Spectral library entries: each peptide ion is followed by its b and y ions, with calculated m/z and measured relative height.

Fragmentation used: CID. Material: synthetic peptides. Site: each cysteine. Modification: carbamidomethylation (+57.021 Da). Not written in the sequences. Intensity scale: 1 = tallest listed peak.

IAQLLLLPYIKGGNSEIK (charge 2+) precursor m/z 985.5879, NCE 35
313.187;0.02 <b3>
389.239;0.01 <y3>
426.271;0.04 <b4>
473.272;0.01 <y9++>
476.271;0.01 <y4>
539.355;0.10 <b5>
554.803;0.01 <y10++>
590.314;0.01 <y5>
603.330;0.01 <y11++>
647.336;0.01 <y6>
652.439;0.18 <b6>
659.872;0.01 <y12++>
662.424;0.01 <b12++>
704.357;0.07 <y7>
716.414;0.01 <y13++>
747.956;0.01 <b14++>
765.523;0.10 <b7>
772.956;0.02 <y14++>
791.472;0.01 <b15++>
829.498;0.01 <y15++>
832.452;0.06 <y8>
855.993;0.01 <b16++>
862.576;0.01 <b8>
893.527;0.05 <y16++>
912.535;0.01 <b17++>
929.046;0.03 <y17++>
945.536;0.03 <y9>
1025.639;0.02 <b9>
1108.600;0.02 <y10>
1138.723;0.02 <b10>
1205.652;1.00 <y11>
1266.818;0.01 <b11>
1318.737;0.30 <y12>
1323.840;0.01 <b12>
1380.861;0.01 <b13>
1431.821;0.15 <y13>
1494.904;0.01 <b14>
1544.905;0.05 <y14>
1581.936;0.01 <b15>
1657.989;0.01 <y15>
1710.979;0.03 <b16>
1786.047;0.01 <y16>
1824.063;0.01 <b17>
1857.084;0.01 <y17>

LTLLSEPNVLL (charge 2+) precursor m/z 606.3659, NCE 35
215.139;0.01 <b2>
245.186;0.17 <y2>
328.223;0.03 <b3>
344.254;0.06 <y3>
441.307;0.17 <b4>
458.297;0.02 <y4>
528.339;0.27 <b5>
555.350;1.00 <y5>
657.382;0.53 <b6>
684.393;0.35 <y6>
754.435;0.02 <b7>
771.425;0.28 <y7>
868.477;0.04 <b8>
884.509;0.03 <y8>
967.546;0.70 <b9>
997.593;0.01 <y9>
1080.630;0.21 <b10>
1098.641;0.02 <y10>

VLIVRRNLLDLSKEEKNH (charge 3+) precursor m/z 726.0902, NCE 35
213.160;0.01 <b2>
264.132;0.01 <y4++>
270.120;0.06 <y2>
326.244;0.01 <b3>
369.261;0.02 <b6++>
398.215;0.02 <y3>
425.312;0.01 <b4>
426.282;0.02 <b7++>
436.217;0.01 <y7++>
482.824;0.01 <b8++>
527.257;0.20 <y4>
539.366;0.05 <b9++>
550.273;0.02 <y9++>
581.413;0.03 <b5>
596.880;1.00 <b10++>
606.815;0.01 <y10++>
653.422;0.04 <b11++>
656.300;0.04 <y5>
663.357;0.04 <y11++>
696.938;0.06 <b12++>
720.378;0.32 <y12++>
737.514;0.01 <b6>
760.985;0.14 <b13++>
784.395;0.03 <y6>
798.429;0.01 <y13++>
825.507;0.17 <b14++>
851.557;0.01 <b7>
871.427;0.03 <y7>
876.479;0.05 <y14++>
890.028;0.36 <b15++>
926.013;0.01 <y15++>
954.075;0.75 <b16++>
964.641;0.03 <b8>
982.555;0.02 <y16++>
984.511;0.24 <y8>
1011.097;0.73 <b17++>
1077.725;0.01 <b9>
1099.538;0.01 <y9>
1192.752;0.06 <b10>
1212.622;0.01 <y10>
1305.837;0.01 <b11>
1325.706;0.01 <y11>
1392.869;0.01 <b12>
1439.749;0.01 <y12>
1779.049;0.01 <b15>

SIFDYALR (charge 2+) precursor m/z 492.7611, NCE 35
175.119;0.01 <y1>
201.123;0.22 <b2>
288.203;0.03 <y2>
348.192;0.04 <b3>
359.240;0.04 <y3>
392.703;0.11 <y6++>
449.245;0.01 <y7++>
463.219;0.03 <b4>
522.303;0.05 <y4>
626.282;0.02 <b5>
637.330;0.10 <y5>
697.319;0.02 <b6>
784.399;1.00 <y6>
810.403;0.01 <b7>
897.483;0.01 <y7>

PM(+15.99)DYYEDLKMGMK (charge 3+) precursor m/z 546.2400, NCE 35
245.095;0.11 <b2>
278.153;0.02 <y2>
297.659;0.03 <y5++>
335.175;0.06 <y3>
354.201;0.65 <y6++>
360.122;0.09 <b3>
411.714;0.14 <y7++>
466.215;0.35 <y4>
476.236;0.11 <y8++>
523.186;0.23 <b4>
557.767;0.11 <y9++>
586.252;0.03 <b9++>
594.310;0.16 <y5>
639.299;0.13 <y10++>
680.283;0.08 <b11++>
686.249;0.20 <b5>
696.812;1.00 <y11++>
707.394;0.10 <y6>
745.804;0.10 <b12++>
770.330;0.34 <y12++>
815.292;0.13 <b6>
822.421;0.09 <y7>
930.319;0.30 <b7>
951.464;0.04 <y8>
1043.403;0.05 <b8>
1114.527;0.01 <y9>
1171.498;0.01 <b9>
1277.590;0.01 <y10>

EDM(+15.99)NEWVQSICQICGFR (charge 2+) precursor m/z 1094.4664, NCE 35
322.187;0.01 <y2>
379.209;0.07 <y3>
506.155;0.02 <b4>
527.252;0.01 <y8++>
539.240;0.41 <y4>
570.768;0.01 <y9++>
634.797;0.01 <y10++>
635.198;0.05 <b5>
652.324;0.17 <y5>
684.332;0.01 <y11++>
777.371;0.02 <y12++>
780.382;0.19 <y6>
821.277;0.11 <b6>
841.893;0.01 <y13++>
920.345;0.21 <b7>
940.413;1.00 <y7>
972.432;0.07 <y15++>
1029.945;0.02 <y16++>
1048.404;0.20 <b8>
1053.497;0.26 <y8>
1135.436;0.05 <b9>
1140.529;0.74 <y9>
1248.520;0.12 <b10>
1268.587;0.92 <y10>
1367.656;0.49 <y11>
1408.551;0.06 <b11>
1536.609;0.08 <b12>
1553.735;0.26 <y12>
1649.693;0.18 <b13>
1682.778;0.04 <y13>
1796.821;0.01 <y14>
1809.724;0.08 <b14>
1866.745;0.01 <b15>

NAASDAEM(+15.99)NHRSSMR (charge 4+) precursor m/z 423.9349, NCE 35
175.119;0.01 <y1>
186.087;0.06 <b2>
197.099;0.01 <y3++>
257.124;0.01 <b3>
258.466;0.01 <y6+++>
296.480;0.01 <y7+++>
306.159;0.01 <y2>
318.666;0.01 <y5++>
344.156;0.01 <b4>
345.492;0.03 <y8+++>
387.195;0.01 <y6++>
388.506;0.02 <y9+++>
393.191;0.01 <y3>
405.172;0.13 <b11+++>
412.185;0.06 <y10+++>
434.183;0.01 <b12+++>
444.217;0.01 <y7++>
450.528;0.04 <y11+++>
459.183;0.01 <b5>
463.193;0.01 <b13+++>
479.538;0.25 <y12+++>
503.217;1.00 <y13+++>
506.874;0.01 <b14+++>
517.735;0.02 <y8++>
526.896;0.12 <y14+++>
530.221;0.13 <b6>
582.256;0.01 <y9++>
607.254;0.01 <b11++>
659.263;0.01 <b7>
675.288;0.01 <y11++>
718.804;0.01 <y12++>
754.322;0.01 <y13++>
759.807;0.01 <b14++>
773.384;0.01 <y6>

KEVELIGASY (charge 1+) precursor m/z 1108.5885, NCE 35
340.150;0.01 <y3>
357.213;0.03 <b3>
397.172;0.01 <y4>
486.256;0.05 <b4>
510.256;0.03 <y5>
599.340;0.20 <b5>
623.340;0.05 <y6>
712.424;0.71 <b6>
752.383;0.03 <y7>
769.445;0.18 <b7>
840.483;1.00 <b8>
851.451;0.01 <y8>
927.515;0.84 <b9>
980.494;0.01 <y9>

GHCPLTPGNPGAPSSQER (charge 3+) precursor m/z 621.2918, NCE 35
175.119;0.01 <y1>
178.063;0.01 <b3++>
195.088;0.01 <b2>
226.589;0.01 <b4++>
260.130;0.01 <y4++>
283.131;0.01 <b5++>
304.162;0.01 <y2>
333.655;0.01 <b6++>
352.172;0.21 <y6++>
355.118;0.02 <b3>
382.181;0.01 <b7++>
387.691;0.01 <y7++>
410.692;0.01 <b8++>
432.220;0.01 <y3>
452.171;0.01 <b4>
464.728;0.70 <y9++>
467.714;0.14 <b9++>
516.240;0.05 <b10++>
519.252;0.03 <y4>
521.749;0.05 <y10++>
544.751;0.07 <b11++>
565.255;0.05 <b5>
580.269;1.00 <b12++>
598.786;0.53 <y12++>
606.284;0.08 <y5>
628.796;0.01 <b13++>
649.310;0.10 <y13++>
666.303;0.18 <b6>
703.337;0.78 <y6>
705.852;0.01 <y14++>
715.828;0.01 <b15++>
763.356;0.01 <b7>
774.374;0.04 <y7>
820.377;0.02 <b8>
831.396;0.05 <y8>
844.378;0.02 <b17++>
928.448;0.13 <y9>
934.420;0.25 <b9>
1042.491;0.01 <y10>
1088.494;0.01 <b11>
1099.513;0.01 <y11>
1159.531;0.07 <b12>
1196.565;0.01 <y12>